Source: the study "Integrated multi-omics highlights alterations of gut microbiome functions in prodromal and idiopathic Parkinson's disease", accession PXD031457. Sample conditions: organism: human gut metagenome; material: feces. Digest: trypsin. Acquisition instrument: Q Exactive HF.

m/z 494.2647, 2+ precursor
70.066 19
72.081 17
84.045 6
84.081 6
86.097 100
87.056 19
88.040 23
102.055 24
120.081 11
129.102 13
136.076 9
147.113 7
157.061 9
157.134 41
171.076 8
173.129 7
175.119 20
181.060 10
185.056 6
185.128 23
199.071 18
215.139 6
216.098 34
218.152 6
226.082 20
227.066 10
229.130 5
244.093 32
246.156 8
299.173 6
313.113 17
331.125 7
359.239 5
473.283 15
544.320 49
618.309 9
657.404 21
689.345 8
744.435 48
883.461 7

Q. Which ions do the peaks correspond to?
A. 175.119: y1, 246.156: y2, 359.239: y3, 473.283: y4, 544.320: y5, 657.404: y6, 744.435: y7, 244.093: b2, 331.125: b3, 229.130: y2-NH3, 226.082: b2-H2O, 227.066: b2-NH3, 313.113: b3-H2O, 87.056: a1, 216.098: a2, 157.134: internal-IA-CO, 185.128: internal-IA, 299.173: internal-IAN, 84.045: immonium E-H2O, 86.097: immonium L/I, 102.055: immonium E

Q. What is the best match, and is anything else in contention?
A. NESIANIAR, 0.99

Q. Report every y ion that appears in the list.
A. y1, y2, y3, y4, y5, y6 and y7.